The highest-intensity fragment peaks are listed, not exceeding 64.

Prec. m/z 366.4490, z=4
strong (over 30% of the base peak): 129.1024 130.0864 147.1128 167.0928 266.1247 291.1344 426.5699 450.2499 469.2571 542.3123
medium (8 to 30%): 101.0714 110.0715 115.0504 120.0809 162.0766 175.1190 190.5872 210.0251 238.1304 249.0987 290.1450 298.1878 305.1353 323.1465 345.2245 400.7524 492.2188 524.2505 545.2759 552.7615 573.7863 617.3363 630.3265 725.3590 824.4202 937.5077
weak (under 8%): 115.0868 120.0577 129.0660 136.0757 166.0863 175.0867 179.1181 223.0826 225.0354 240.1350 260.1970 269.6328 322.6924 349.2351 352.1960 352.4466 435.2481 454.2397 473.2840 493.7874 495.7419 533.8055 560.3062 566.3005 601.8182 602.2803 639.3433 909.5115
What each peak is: 542.3123 [y(10)++] | 266.1247 [AH[+57.0215] internal] | 129.1024 [y(1)-H2O] | 469.2571 [y(13)+++] | 450.2499 [y(12)+++] | 147.1128 [y(1)] | 426.5699 [y(11)+++] | 130.0864 [y(1)-NH3] | 115.0504 [b(2)] | 400.7524 [y(7)++] | 323.1465 [GAH[+57.0215] internal] | 110.0715 [imm. H] | 101.0714 [GA-CO internal] | 238.1304 [AH[+57.0215]-CO internal] | 552.7615 [b(11)++] | 190.5872 [b(4)++] | 129.0660 [GA internal] | 352.1960 [y(13)++++] | 260.1970 [y(2)] | 352.4466 [y(13)++++ isotope] | 493.7874 [y(9)++]
Best hit: GGAH[+57.0215]PGEGRVEVLK (confidence 40%) / GGAHPGE[+57.0215]GRVEVLK (confidence 15%) / [+57.0215]-GGAHPGEGRVEVLK (confidence 10%)
Same sequence; the site is what is uncertain.
Observed mass: 1461.767 Da

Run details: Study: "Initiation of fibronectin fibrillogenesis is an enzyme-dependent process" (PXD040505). The sample material stems from Homo sapiens. Proteins reduced with DTT, alkylated with iodoacetamide, trypsin digested in solution or in gel; C18 desalting; reverse-phase nanoLC on a Reprosil capillary; Q Exactive Plus or HF, positive mode, top 10 or top 18 HCD; MaxQuant or Andromeda search with lysine oxidation as a variable modification. Proteolytic enzyme: trypsin. Note that fragmentation was by HCD.